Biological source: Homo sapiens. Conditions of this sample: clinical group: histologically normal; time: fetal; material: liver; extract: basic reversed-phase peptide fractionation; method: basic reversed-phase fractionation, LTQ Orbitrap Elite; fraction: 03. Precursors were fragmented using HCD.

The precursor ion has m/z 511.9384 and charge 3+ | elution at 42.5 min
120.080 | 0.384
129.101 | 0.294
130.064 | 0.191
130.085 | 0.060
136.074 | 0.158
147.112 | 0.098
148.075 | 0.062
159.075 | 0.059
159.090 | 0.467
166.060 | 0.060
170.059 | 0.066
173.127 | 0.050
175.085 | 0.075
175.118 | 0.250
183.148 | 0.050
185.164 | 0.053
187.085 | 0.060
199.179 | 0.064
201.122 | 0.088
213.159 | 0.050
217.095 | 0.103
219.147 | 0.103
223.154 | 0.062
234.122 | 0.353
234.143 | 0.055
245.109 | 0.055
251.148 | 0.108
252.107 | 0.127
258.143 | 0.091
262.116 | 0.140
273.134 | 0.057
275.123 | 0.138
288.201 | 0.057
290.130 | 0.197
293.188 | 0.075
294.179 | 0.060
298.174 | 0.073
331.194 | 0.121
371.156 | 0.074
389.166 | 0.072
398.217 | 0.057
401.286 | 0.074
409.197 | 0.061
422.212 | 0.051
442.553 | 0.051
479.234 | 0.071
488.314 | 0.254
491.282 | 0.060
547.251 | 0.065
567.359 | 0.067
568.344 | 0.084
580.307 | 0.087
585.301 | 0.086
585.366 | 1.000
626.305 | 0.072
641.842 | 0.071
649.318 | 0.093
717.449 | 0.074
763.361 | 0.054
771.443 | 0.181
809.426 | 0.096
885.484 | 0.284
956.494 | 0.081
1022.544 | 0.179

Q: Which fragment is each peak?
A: 120.080 is immonium F, 159.090 is immonium W, 173.127 is int(SL-CO), 175.118 is y(1), 201.122 is int(SL), 223.154 is int(IH-CO), 234.122 is a(2), 251.148 is int(IH), 252.107 is int(HN), 262.116 is b(2), 275.123 is int(HH), 288.201 is y(2), 293.188 is y(5) 2+, 298.174 is int(PSL), 389.166 is int(HHN), 398.217 is int(FIH), 401.286 is y(3), 488.314 is y(4), 567.359 is y(5)-H2O, 568.344 is y(5)-NH3, 580.307 is y(9) 2+, 585.366 is y(5), 649.318 is b(5), 763.361 is b(6), 771.443 is y(6), 885.484 is y(7), 1022.544 is y(8)

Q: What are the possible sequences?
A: NFIHHNWPSLLR [99%]

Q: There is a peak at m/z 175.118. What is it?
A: m/z 175.118 corresponds to y(1), i.e. the last residue (R), charge 1+.

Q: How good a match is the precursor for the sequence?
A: The deviation from the calculated m/z of 511.9406 is -4.4 ppm.